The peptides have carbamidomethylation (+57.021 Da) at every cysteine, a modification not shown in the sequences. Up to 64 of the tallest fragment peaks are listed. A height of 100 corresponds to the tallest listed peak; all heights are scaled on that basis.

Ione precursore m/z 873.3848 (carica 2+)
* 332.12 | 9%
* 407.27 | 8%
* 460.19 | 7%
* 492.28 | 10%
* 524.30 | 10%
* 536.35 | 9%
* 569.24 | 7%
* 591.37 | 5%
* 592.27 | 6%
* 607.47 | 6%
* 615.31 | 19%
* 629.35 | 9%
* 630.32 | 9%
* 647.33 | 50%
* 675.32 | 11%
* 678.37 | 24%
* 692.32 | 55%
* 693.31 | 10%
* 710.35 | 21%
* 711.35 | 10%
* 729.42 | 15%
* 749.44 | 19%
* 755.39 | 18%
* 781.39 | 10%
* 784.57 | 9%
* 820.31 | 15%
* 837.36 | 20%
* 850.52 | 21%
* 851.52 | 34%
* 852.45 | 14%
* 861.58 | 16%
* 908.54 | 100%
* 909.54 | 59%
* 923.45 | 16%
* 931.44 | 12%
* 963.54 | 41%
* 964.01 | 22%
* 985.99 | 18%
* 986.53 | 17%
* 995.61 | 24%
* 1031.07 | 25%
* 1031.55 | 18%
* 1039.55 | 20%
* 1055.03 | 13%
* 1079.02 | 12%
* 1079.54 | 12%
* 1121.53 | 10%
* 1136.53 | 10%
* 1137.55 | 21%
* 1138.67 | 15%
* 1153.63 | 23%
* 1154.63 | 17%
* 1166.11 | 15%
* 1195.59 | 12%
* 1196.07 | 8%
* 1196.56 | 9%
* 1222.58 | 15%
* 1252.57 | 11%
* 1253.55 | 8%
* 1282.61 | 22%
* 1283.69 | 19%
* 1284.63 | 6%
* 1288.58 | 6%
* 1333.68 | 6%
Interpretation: MEAMEN(deam)MGPFAEFLK
P(correct): 50%
Not ruled out: MEAMENMGPFAEFLK with an M+1 precursor, 40%
Either deamidation, or the instrument picked a heavier isotope.
Neutral mass: 1744.755 Da
Peak annotations (top candidate): {"332.12": "b3", "407.27": "y3", "536.35": "y4", "592.27": "b5", "607.47": "y5", "820.31": "b7-H2O", "851.52": "y7", "852.45": "y7 isotope", "908.54": "y8", "909.54": "y8 isotope", "1039.55": "y9", "1121.53": "b10-H2O", "1137.55": "y10-NH3", "1138.67": "y10-NH3 isotope", "1154.63": "y10", "1283.69": "y11", "1284.63": "y11 isotope"}

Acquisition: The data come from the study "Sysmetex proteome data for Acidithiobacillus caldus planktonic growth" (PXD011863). This sample is of Acidithiobacillus caldus origin. Proteolytic enzyme: trypsin. Instrument: LTQ Orbitrap Elite. The fragment scans are low resolution (about ±0.5 m/z).